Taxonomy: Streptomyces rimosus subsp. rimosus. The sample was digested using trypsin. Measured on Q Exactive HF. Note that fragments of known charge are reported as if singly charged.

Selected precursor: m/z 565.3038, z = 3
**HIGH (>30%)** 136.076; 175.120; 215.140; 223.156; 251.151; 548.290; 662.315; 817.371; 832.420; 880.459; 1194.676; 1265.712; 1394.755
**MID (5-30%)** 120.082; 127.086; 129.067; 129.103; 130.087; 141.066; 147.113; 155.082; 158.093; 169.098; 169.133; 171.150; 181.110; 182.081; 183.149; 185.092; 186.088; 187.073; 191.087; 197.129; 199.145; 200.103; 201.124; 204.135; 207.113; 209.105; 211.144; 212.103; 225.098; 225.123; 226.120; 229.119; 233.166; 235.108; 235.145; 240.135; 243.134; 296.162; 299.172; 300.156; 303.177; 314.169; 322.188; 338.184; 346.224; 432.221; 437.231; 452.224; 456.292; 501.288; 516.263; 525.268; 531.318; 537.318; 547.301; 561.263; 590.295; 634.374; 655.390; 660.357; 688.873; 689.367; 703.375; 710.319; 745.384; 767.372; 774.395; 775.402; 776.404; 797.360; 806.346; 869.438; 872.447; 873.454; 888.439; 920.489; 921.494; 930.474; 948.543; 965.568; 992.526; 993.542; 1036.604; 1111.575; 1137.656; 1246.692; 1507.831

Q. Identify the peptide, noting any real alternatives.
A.
- ADIEAGTAPGRPAGAALR (0.99)

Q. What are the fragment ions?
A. 158.09 y1-NH3, 175.12 y1, 187.07 b2, 200.10 int. AGA, 226.12 int. APG, 300.16 b3, 655.39 y7, 688.87 y15-H2O++, 689.37 y15-NH3++, 948.54 y10-NH3, 965.57 y10, 1036.60 y11, 1137.66 y12, 1194.68 y13, 1265.71 y14, 1394.76 y15, 1507.83 y16

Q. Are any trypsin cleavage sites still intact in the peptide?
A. There are none.

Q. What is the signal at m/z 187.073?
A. m/z 187.073 = b2; the first 2 residues (AD), charge 1+.

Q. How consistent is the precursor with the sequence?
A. Theory gives m/z 565.3042; the error is then -0.7 ppm.